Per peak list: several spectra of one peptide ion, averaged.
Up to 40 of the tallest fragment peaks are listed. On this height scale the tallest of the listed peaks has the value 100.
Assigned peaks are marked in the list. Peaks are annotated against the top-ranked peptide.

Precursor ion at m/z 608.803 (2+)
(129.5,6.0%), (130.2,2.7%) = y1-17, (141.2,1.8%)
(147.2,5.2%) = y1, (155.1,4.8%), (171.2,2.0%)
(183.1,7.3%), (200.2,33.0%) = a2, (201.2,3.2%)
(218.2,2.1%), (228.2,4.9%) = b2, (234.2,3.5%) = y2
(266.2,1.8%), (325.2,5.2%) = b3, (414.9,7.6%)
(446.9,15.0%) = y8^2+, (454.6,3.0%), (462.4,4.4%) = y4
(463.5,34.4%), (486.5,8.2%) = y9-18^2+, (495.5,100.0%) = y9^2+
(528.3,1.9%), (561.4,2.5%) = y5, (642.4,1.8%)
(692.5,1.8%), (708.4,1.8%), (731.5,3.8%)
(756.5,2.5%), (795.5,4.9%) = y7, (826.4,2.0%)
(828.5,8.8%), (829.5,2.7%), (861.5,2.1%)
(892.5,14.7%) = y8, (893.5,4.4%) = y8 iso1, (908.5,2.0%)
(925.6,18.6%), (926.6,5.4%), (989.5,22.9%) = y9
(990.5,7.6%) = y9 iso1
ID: NLPPSM[Oxidation]VNNSK (prob. 99%)
Monoisotopic mass: 1215.5918 Da
Matched intensity: 65%

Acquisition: The sample is from Zea mays. Fragmentation was carried out by HCD. MS2 resolution: low (0.5 m/z tolerance).